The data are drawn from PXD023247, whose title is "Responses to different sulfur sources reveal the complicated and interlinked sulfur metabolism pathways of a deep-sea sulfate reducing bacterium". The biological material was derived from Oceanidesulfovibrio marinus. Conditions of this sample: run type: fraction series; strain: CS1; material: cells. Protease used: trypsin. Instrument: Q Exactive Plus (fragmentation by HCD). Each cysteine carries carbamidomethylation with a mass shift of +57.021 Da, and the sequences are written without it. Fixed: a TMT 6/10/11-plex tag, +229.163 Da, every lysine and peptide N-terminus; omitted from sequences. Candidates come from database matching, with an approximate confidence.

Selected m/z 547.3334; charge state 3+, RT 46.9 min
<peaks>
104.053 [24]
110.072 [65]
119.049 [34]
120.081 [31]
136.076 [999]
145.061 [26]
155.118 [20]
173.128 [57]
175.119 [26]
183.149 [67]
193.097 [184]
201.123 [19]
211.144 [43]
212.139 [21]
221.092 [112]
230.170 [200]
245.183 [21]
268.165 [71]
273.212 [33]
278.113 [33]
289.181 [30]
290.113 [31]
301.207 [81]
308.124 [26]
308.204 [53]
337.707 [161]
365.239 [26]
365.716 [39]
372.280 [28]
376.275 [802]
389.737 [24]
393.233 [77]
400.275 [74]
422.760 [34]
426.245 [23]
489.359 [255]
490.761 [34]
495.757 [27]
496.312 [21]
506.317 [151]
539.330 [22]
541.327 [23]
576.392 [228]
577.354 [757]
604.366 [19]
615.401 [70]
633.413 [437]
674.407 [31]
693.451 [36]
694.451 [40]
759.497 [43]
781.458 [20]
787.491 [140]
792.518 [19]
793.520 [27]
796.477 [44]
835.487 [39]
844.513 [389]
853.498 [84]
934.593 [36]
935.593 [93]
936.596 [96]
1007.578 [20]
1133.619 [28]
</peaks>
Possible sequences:
* YLAPLGYGSIK	confident
Molecular formula: C73[13C]8H128N14[15N]2O19
Bond coverage: 10 of 10
Protein match: Hydrogenase iron-sulfur subunit (E8L03_09640, A0ABX6NEY9)
Taxon: Oceanidesulfovibrio marinus
Neutral mass: 1638.978 Da
Residues whose order the peaks leave open: none
Explained peaks: {"y1": 376.28, "y2": 489.36, "y2++": 245.18, "y3": 576.39, "y4": 633.41, "y5": 796.48, "y6": 853.50, "b1": 393.23, "b2": 506.32, "b3": 577.35, "b4": 674.41, "b5": 787.49, "b6": 844.51, "b7": 1007.58, "y4-H2O": 615.40, "y4-H2O++": 308.20, "y5-H2O++": 389.74, "y6-H2O": 835.49, "b9-H2O": 1133.62, "a1": 365.24, "a5": 759.50, "precursor-H2O+++": 541.33, "int. GS": 145.06, "int. SI-CO": 173.13, "int. PL-CO": 183.15, "int. GY-CO": 193.10, "int. SI": 201.12, "int. PL": 211.14, "int. GY": 221.09, "int. PLG": 268.17, "int. GYG": 278.11, "int. YGS-H2O": 290.11, "int. YGS": 308.12, "Y immonium": 136.08, "intact tag": 230.17}